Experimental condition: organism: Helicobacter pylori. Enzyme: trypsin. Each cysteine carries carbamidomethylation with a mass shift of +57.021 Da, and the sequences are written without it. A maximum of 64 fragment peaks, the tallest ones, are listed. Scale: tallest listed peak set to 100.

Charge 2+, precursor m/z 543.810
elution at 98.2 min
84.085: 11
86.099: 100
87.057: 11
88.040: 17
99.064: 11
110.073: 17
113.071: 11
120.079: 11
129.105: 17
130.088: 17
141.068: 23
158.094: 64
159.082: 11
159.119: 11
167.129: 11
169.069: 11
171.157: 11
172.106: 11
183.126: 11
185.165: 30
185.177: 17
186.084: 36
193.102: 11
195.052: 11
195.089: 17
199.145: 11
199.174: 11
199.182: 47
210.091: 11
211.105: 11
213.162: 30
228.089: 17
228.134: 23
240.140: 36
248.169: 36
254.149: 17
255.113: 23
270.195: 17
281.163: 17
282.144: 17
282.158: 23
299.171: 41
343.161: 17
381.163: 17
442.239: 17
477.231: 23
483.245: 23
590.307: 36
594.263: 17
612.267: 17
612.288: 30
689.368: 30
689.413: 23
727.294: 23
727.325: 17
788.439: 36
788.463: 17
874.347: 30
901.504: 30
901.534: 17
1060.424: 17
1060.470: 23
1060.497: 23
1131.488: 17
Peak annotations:
87.06  a1
88.04  immonium D
130.09  y1-NH3
158.09  a2
186.08  b2
248.17  y2
281.16  b3-H2O
282.14  b3-NH3
299.17  b3
343.16  internal-LND
477.23  y4
590.31  y5
689.37  y6
788.44  y7
901.53  y8
Rank 1: NALVVLNDTK - confident
Matched intensity: 30%; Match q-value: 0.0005; Stretches of unproven order: N1-A2, N7-D8, T9-K10